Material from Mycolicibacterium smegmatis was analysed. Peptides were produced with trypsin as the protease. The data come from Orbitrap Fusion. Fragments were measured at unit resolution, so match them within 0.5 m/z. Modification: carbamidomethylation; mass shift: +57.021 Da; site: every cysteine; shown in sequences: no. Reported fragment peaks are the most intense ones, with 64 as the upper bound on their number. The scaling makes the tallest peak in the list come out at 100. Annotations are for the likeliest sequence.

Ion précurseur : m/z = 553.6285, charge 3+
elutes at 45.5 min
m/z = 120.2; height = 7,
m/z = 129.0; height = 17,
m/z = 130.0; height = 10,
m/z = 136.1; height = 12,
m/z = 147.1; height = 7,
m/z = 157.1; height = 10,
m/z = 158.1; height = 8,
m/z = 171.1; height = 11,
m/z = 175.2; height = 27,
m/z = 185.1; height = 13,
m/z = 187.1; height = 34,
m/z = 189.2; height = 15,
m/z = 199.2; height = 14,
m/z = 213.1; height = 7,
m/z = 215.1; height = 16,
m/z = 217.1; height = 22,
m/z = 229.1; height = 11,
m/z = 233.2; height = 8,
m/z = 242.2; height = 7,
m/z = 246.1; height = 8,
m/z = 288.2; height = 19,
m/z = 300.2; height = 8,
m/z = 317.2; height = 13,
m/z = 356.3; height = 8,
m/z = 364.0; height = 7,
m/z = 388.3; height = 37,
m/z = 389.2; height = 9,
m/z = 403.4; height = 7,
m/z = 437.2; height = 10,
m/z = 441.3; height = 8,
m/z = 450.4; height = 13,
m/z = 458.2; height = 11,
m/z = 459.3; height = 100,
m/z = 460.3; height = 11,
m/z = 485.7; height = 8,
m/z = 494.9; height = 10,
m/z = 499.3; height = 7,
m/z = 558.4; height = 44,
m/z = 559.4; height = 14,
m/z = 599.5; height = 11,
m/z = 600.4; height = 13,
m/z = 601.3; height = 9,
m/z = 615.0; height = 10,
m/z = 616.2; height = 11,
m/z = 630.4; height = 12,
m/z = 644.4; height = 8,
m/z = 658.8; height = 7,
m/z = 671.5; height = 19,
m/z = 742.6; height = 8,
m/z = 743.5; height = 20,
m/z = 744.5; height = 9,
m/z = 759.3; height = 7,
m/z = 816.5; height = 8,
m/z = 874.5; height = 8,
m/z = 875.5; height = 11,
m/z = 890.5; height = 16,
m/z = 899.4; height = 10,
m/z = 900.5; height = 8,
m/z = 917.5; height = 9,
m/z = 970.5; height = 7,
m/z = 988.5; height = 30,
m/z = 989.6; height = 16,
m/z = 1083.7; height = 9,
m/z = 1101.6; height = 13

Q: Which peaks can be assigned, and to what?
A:
ion	m/z
y5	459.3
y6	558.4
y4	388.3
b10	988.5
y1	175.2
y7	671.5
b10 iso1	989.6
y6 iso1	559.4
y3	317.2
b11	1101.6
b9-H2O++	450.4
y5 iso1	460.3
y13-H2O++	599.5
y1-H2O	157.1
b10++	494.9
b9-H2O	899.4
y4 iso1	389.2
b9	917.5
y2	246.1
y5-H2O	441.3
b8	816.5
y3-NH3	300.2
b6	644.4
b10-H2O++	485.7
y8	742.6
b10-H2O	970.5
b7	759.3
y11-H2O++	499.3
b2	242.2

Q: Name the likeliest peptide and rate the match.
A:
1) KLDSEADGTALVAAAAR, 99%

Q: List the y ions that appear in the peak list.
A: y1, y2, y3, y4, y5, y6, y7 and y8.

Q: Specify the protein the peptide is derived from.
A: Exopolyphosphatase 1 (MSMEI_0916, I7G2R8), residues 303 to 319; number of other genes with the same peptide: 1.

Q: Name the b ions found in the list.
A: b2, b6, b7, b8, b9, b10 and b11.